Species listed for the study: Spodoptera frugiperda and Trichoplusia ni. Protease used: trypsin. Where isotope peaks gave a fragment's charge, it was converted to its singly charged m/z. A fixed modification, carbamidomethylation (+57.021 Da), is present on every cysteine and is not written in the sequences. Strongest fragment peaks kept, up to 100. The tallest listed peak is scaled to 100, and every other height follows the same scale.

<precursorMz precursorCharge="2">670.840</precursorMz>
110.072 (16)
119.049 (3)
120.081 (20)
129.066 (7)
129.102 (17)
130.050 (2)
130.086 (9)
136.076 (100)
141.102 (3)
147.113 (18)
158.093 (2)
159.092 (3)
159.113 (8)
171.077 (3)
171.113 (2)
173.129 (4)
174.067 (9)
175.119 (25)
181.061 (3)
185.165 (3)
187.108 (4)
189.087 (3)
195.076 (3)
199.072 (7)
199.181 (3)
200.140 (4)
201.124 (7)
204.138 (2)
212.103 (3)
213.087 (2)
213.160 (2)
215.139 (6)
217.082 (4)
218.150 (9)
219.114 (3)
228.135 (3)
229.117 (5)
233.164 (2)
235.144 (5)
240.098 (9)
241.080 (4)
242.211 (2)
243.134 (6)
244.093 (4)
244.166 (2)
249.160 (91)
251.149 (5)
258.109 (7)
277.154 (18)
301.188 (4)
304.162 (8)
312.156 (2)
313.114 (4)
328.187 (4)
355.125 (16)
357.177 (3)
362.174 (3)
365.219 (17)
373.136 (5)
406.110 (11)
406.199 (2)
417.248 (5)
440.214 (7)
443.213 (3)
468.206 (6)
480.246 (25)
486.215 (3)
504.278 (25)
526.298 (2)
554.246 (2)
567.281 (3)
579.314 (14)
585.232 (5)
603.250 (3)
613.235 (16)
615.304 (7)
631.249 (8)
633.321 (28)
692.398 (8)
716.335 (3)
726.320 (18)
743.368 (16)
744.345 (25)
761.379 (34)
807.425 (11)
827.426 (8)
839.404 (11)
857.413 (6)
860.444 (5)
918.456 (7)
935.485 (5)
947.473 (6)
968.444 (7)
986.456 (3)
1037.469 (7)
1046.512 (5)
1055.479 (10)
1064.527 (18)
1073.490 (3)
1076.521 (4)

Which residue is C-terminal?
That is lysine (K).

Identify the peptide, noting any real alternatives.
* YIEQDLVDFAK (confidence 0.99)

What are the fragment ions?
- 147.11: y1 +K
- 218.15: y2 +A
- 365.22: y3 +F
- 480.25: y4 +D
- 579.31: y5 +V
- 692.40: y6 +L
- 807.43: y7 +D
- 935.49: y8 +Q
- 1064.53: y9 +E
- 277.15: b2 +YI
- 406.20: b3 +E
- 129.10: y1-H2O
- 130.09: y1-NH3
- 200.14: y2-H2O
- 201.12: y2-NH3
- 918.46: y8-NH3
- 1046.51: y9-H2O
- 249.16: a2
- 185.17: LV-CO internal
- 213.16: LV internal
- 215.14: IE-CO internal
- 219.11: FA internal
- 229.12: DL internal
- 240.10: EQ-H2O internal
- 243.13: IE internal
- 244.09: QD internal
- 258.11: EQ internal
- 328.19: DLV internal
- 355.13: EQD-H2O internal
- 357.18: QDL internal
- 362.17: VDF internal
- 373.14: EQD internal
- 443.21: DLVD internal
- 120.08: Imm-F
- 136.08: Imm-Y

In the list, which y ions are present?
y1, y2, y3, y4, y5, y6, y7, y8 and y9.